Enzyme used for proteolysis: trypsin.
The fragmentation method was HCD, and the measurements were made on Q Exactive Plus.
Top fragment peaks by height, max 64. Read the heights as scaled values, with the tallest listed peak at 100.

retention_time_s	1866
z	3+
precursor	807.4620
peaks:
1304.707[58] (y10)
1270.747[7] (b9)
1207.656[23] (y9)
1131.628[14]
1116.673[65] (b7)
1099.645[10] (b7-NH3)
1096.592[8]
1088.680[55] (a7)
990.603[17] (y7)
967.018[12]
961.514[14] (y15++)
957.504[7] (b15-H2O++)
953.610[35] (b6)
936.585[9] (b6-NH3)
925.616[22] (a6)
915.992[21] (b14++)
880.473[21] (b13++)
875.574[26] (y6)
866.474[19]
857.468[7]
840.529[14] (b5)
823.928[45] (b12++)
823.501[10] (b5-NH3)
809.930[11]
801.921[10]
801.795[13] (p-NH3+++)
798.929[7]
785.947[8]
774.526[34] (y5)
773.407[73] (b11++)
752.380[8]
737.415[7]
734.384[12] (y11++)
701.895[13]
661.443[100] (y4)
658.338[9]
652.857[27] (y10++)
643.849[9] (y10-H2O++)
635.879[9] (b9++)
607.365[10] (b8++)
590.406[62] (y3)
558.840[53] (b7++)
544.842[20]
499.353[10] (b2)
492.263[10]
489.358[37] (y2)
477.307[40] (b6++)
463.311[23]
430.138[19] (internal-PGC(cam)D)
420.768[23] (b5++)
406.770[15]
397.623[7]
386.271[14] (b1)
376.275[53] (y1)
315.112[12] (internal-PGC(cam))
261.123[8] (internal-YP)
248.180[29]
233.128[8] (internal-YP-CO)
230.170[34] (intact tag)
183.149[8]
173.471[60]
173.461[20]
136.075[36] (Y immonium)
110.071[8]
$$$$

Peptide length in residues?
17 amino acid residues.

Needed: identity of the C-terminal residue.
Lysine, K.

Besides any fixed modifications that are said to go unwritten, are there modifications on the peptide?
Yes (a TMT 6/10/11-plex tag on the N-terminus, carbamidomethylation on C10 and a TMT 6/10/11-plex tag on K17).

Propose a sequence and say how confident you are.
(tmt)-RLPPFLYPGC(cam)DTLATLK(tmt) (confidence 99%)

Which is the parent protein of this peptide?
FAD-dependent oxidoreductase 2 FAD-binding domain-containing protein (CTHT_0020680, G0S3E1, Chaetomium thermophilum), residues 320 to 336.

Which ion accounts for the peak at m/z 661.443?
m/z 661.443 is due to y4, that is, the last 4 residues (ATLK), charge 1+.

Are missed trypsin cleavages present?
Missed after R1; count 1.

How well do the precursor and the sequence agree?
Since the calculated m/z is 807.4640, the error works out to -2.5 ppm.